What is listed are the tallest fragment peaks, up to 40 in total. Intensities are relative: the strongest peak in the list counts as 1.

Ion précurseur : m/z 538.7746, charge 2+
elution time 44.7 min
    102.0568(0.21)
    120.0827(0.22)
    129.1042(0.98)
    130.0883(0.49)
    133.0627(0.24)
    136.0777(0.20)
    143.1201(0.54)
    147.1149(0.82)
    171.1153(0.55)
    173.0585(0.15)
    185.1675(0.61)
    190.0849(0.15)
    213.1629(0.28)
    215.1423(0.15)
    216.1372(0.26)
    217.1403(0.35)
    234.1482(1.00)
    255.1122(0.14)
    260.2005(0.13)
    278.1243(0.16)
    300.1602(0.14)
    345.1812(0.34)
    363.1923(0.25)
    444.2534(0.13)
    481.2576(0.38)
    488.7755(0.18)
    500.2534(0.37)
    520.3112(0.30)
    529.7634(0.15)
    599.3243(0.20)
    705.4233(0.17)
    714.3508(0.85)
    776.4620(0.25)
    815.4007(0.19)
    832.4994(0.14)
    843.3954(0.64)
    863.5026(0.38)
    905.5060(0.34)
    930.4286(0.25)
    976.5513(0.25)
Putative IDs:
  DRLDVDESK - 0.99
Formula: C43H73N13O19; Theoretical neutral mass: 1075.5146 Da; Precursor error: +18.6 ppm; Explained intensity: 56%; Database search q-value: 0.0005; Protein match: Acyl carrier protein (acpA, A0A1D2KVW7); Position in protein: 15-23; Observed mass: 1075.535 Da; Cleavage: one end was not made by the enzyme; Residues whose order the peaks leave open: R2-D4
Ions assigned:
| m/z | ion |
|---|---|
| 234.1482 | y2 |
| 129.1042 | y1-H2O |
| 714.3508 | b6 |
| 147.1149 | y1 |
| 843.3954 | b7 |
| 130.0883 | y1-NH3 |
| 481.2576 | y8(2+) |
| 500.2534 | b4 |
| 345.1812 | y3-H2O |
| 216.1372 | y2-H2O |
| 930.4286 | b8 |
| 363.1923 | y3 |
| 102.0568 | imm(E) |
| 599.3243 | b5 |
| 815.4007 | a7 |
| 529.7634 | precursor-H2O(2+) |
| 255.1122 | b2-NH3 |

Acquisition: The sample: material: bacterial cells; medium: meat simulation medium; time: exponential growth phase. Protein cleavage by trypsin. Which instrument and fragmentation? Q Exactive HF-X and HCD.